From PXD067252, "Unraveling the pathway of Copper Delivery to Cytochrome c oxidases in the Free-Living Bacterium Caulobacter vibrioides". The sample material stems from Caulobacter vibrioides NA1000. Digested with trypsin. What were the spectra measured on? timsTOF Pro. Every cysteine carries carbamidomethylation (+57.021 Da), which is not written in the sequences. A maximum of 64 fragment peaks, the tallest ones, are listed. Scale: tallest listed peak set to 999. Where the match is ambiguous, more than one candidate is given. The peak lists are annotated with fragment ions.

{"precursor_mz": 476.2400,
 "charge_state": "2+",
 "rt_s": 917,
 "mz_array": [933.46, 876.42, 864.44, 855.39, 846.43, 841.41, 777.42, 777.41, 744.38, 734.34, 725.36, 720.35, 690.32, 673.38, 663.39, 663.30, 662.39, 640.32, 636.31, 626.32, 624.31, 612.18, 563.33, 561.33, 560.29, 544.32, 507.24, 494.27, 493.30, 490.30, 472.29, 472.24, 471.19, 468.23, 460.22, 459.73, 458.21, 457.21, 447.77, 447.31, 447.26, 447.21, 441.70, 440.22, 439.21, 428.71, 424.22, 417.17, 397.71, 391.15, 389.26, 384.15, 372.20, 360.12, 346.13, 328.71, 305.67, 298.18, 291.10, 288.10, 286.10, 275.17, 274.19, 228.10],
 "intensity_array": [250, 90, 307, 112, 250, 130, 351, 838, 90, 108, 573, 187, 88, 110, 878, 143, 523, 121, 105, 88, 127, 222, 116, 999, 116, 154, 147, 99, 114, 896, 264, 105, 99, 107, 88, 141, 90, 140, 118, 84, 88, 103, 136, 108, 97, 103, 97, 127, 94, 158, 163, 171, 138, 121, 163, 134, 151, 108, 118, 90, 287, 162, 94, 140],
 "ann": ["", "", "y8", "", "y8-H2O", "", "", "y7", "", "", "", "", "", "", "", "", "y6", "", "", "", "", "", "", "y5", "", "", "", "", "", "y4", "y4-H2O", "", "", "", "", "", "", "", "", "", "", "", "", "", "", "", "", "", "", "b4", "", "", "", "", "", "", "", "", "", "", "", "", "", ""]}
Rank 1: SSDTATTLR (firm)
Formula: C37H66N12O17 | Bond coverage: 5 of 8 | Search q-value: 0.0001